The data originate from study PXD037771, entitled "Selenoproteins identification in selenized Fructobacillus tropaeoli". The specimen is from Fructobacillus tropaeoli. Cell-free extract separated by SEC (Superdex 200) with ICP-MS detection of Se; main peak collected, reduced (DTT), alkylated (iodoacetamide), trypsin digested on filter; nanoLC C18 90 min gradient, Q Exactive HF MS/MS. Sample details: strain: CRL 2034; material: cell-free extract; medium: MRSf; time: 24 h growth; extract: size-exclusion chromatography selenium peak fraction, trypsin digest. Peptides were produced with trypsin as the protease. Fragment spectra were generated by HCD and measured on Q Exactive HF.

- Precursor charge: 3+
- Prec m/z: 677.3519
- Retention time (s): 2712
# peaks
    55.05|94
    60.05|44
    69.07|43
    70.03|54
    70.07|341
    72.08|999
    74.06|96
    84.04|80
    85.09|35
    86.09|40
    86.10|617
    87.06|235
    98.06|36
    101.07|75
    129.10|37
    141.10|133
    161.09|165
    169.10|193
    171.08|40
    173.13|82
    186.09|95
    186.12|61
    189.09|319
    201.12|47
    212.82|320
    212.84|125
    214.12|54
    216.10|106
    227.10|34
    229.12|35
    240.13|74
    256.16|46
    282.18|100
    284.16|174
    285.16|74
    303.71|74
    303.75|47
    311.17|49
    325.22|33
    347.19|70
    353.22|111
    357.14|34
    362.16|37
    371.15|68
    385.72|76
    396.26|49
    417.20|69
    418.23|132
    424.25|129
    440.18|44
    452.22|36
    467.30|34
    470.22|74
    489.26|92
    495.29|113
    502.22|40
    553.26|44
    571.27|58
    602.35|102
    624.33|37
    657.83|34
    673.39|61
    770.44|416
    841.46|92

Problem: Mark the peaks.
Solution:
74.06 → y1(2+)
347.19 → y3
418.23 → y4
489.26 → y5
602.35 → y6
673.39 → y7
770.44 → y8
385.72 → y8(2+)
841.46 → y9
189.09 → b2
417.20 → b4
129.10 → y1-H2O
171.08 → b2-H2O
284.16 → b3-H2O
470.22 → b5-H2O
571.27 → b6-H2O
161.09 → a2
141.10 → AP-CO internal
169.10 → AP internal
173.13 → SI-CO internal
186.09 → AN internal
186.12 → NV-CO internal
201.12 → SI internal
214.12 → NV internal
216.10 → SQ internal
229.12 → ID internal
240.13 → APA internal
282.18 → PAL internal
285.16 → ANV internal
353.22 → APAL internal
424.25 → PALAA internal
495.29 → PALAAA internal
60.05 → immonium S
70.07 → immonium P
72.08 → immonium V
84.04 → immonium E-H2O
86.10 → immonium L/I
87.06 → immonium N
101.07 → immonium Q

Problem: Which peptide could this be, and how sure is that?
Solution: TSIDATTSQANVAPALAAAEK
Match probability: 99%

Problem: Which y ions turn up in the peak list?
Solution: y1, y3, y4, y5, y6, y7, y8 and y9.

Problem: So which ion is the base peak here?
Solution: mz=72.08; ion=immonium V; description=the immonium ion of valine